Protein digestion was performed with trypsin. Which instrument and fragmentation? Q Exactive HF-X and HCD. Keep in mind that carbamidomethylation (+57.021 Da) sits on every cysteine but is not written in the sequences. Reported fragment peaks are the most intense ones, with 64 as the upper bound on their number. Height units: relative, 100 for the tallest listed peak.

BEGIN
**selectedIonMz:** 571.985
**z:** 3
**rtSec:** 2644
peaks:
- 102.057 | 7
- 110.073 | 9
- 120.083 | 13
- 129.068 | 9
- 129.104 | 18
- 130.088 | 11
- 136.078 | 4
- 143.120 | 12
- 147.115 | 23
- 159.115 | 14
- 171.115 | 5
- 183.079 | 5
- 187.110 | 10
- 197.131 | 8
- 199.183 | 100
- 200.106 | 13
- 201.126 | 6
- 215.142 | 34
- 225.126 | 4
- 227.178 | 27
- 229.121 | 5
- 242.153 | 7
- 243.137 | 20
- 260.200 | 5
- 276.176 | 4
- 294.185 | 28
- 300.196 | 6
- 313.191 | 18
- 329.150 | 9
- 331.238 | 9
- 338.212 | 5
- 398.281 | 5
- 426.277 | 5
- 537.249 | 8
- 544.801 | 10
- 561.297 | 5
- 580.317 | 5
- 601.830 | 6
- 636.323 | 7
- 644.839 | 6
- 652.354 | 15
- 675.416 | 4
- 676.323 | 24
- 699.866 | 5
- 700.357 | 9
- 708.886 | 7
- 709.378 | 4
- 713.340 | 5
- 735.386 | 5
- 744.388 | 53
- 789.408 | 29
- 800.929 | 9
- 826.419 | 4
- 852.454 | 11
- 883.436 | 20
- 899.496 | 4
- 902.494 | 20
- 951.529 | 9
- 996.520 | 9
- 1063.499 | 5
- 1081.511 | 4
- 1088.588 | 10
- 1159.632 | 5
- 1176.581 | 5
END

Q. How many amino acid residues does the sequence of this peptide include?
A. 15 residues long.

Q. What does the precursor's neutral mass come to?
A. From (m/z − 1.00728) × 3 we get 1712.933 Da.

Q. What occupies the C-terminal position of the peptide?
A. Lysine, written K.

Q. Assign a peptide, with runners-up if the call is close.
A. LIAQEAHVNETTIFK
ID confidence: very high

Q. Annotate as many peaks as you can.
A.
mz,ion
102.06,immonium E
110.07,immonium H
120.08,immonium F
129.10,y1-H2O
130.09,y1-NH3
147.12,y1
197.13,internal TI-H2O
199.18,a2
200.11,internal AQ
215.14,internal TI
227.18,b2
276.18,y2-H2O
294.19,y2
313.19,internal IAQ
329.15,internal AQE
398.28,a4
426.28,b4
544.80,y9++
580.32,y10++
636.32,y11-NH3++
644.84,y11++
699.87,y12-H2O++
700.36,y12-NH3++
735.39,y13-H2O++
744.39,y13++
800.93,y14++
852.45,y7
951.53,y8
1088.59,y9
1159.63,y10
Likely interfering peptide: EIIIDEDAVK [z=2] - b2 243.14, y5 561.30, y6 676.32, y7 789.41, y8 902.49